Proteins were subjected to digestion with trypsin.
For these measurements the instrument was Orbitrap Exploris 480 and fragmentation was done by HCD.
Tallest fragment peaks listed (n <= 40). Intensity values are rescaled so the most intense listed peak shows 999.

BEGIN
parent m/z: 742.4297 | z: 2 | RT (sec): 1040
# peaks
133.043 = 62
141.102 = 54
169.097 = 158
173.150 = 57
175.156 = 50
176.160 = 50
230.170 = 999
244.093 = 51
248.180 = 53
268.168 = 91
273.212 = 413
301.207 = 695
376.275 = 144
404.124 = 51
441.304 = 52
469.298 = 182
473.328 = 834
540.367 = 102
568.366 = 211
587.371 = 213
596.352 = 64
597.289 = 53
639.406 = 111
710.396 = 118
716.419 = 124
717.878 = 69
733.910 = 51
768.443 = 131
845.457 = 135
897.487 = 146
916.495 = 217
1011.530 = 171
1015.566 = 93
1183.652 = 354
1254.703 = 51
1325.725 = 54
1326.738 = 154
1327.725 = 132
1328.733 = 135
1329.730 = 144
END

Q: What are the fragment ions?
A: 376.275 y1 +K(+229.16), 473.328 y2 +P, 587.371 y3 +N, 716.419 y4 +E, 845.457 y5 +E, 916.495 y6 +A, 1015.566 y7 +V, 1183.652 y9 +PA, 301.207 b1 +(+229.16)-A, 469.298 b3 +PA, 568.366 b4 +V, 639.406 b5 +A, 768.443 b6 +E, 897.487 b7 +E, 1011.530 b8 +N, 273.212 a1, 441.304 a3, 540.367 a4, 733.910 p-NH3++, 141.102 int PA-CO, 169.097 int PA, 244.093 int EN, 268.168 int PAV, 597.289 int PAVAEE, 230.170 tag ion

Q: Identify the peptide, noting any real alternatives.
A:
1. (+229.16)-APAVAEENPK(+229.16): 99%

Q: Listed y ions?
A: y1, y2, y3, y4, y5, y6, y7 and y9.

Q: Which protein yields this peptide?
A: Insulin-like growth factor-binding protein 6 (IGFBP6, P24592), residues 109 to 118.